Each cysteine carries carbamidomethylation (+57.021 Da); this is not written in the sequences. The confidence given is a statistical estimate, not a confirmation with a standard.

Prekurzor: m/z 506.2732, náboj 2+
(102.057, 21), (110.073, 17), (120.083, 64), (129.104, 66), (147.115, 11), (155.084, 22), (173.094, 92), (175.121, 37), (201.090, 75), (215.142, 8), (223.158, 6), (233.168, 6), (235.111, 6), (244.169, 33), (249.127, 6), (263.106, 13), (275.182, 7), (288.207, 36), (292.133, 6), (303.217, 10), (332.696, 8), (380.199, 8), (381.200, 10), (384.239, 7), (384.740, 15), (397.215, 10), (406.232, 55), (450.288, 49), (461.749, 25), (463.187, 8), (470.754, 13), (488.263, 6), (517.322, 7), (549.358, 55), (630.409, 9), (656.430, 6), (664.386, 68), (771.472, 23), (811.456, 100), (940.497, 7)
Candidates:
- AEFDVFKR (near certain, 99%)
Modifications: none; Mass error: +13.2 ppm; Organism: Carnobacterium maltaromaticum; Neutral mass: 1010.532 Da; Order not fixed by the main ion series: none
Interpreted peaks: {"102.057": "E immonium", "120.083": "F immonium", "173.094": "a2", "175.121": "y1", "201.090": "b2", "235.111": "internal-FD-CO", "263.106": "internal-FD", "275.182": "y4 2+", "303.217": "y2", "332.696": "y5 2+", "406.232": "y6 2+", "450.288": "y3", "461.749": "y7-H2O 2+", "463.187": "b4", "470.754": "y7 2+", "549.358": "y4", "664.386": "y5", "811.456": "y6", "940.497": "y7"}

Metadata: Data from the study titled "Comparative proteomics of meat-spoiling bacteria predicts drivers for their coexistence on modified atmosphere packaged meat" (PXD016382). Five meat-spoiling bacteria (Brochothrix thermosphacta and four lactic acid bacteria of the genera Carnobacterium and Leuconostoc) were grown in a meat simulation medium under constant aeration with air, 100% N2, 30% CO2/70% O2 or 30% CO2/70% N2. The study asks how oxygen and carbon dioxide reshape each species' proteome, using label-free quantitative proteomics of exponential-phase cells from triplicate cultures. The sample: material: bacterial cells; medium: meat simulation medium; time: exponential growth phase. The digesting enzyme was trypsin. Spectra from Q Exactive HF-X, fragmentation method HCD.